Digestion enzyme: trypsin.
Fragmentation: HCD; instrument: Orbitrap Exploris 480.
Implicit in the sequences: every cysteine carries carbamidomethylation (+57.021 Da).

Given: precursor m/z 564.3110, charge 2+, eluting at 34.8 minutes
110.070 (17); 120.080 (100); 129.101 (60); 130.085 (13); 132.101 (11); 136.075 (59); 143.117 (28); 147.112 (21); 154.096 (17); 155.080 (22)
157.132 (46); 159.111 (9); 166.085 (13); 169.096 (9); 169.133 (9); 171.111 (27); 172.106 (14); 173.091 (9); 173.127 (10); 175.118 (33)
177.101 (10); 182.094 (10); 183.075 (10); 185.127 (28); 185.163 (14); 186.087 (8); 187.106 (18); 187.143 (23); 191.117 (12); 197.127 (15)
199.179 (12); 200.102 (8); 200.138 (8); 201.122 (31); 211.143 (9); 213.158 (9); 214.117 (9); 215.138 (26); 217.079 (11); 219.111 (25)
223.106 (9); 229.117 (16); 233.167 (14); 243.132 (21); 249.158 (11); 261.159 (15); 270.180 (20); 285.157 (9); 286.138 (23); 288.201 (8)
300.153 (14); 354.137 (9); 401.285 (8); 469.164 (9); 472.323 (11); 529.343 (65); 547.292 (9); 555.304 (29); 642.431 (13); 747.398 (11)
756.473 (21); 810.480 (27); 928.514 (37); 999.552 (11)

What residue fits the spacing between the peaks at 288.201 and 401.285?
The interval measures 113.084 and matches leucine or isoleucine (L/I), residue mass 113.084.

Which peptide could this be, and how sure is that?
QAGDNIGALLR 0.99

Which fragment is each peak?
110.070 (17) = unassigned; 120.080 (100) = unassigned; 129.101 (60) = unassigned; 130.085 (13) = unassigned; 132.101 (11) = unassigned; 136.075 (59) = unassigned; 143.117 (28) = unassigned; 147.112 (21) = unassigned; 154.096 (17) = unassigned; 155.080 (22) = unassigned
157.132 (46) = unassigned; 159.111 (9) = unassigned; 166.085 (13) = unassigned; 169.096 (9) = unassigned; 169.133 (9) = unassigned; 171.111 (27) = unassigned; 172.106 (14) = a2+; 173.091 (9) = unassigned; 173.127 (10) = unassigned; 175.118 (33) = y1+
177.101 (10) = unassigned; 182.094 (10) = unassigned; 183.075 (10) = b2-NH3+; 185.127 (28) = unassigned; 185.163 (14) = unassigned; 186.087 (8) = unassigned; 187.106 (18) = unassigned; 187.143 (23) = unassigned; 191.117 (12) = unassigned; 197.127 (15) = unassigned
199.179 (12) = unassigned; 200.102 (8) = b2+; 200.138 (8) = unassigned; 201.122 (31) = unassigned; 211.143 (9) = unassigned; 213.158 (9) = unassigned; 214.117 (9) = unassigned; 215.138 (26) = unassigned; 217.079 (11) = unassigned; 219.111 (25) = unassigned
223.106 (9) = unassigned; 229.117 (16) = unassigned; 233.167 (14) = unassigned; 243.132 (21) = unassigned; 249.158 (11) = unassigned; 261.159 (15) = unassigned; 270.180 (20) = unassigned; 285.157 (9) = int NIG; 286.138 (23) = unassigned; 288.201 (8) = y2+
300.153 (14) = unassigned; 354.137 (9) = b4-H2O+; 401.285 (8) = y3+; 469.164 (9) = b5-NH3+; 472.323 (11) = y4+; 529.343 (65) = y5+; 547.292 (9) = unassigned; 555.304 (29) = parent-H2O++; 642.431 (13) = y6+; 747.398 (11) = unassigned
756.473 (21) = y7+; 810.480 (27) = unassigned; 928.514 (37) = y9+; 999.552 (11) = y10+

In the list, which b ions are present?
b2.

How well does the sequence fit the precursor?
With a calculated m/z of 564.3120, the error comes to -1.8 ppm.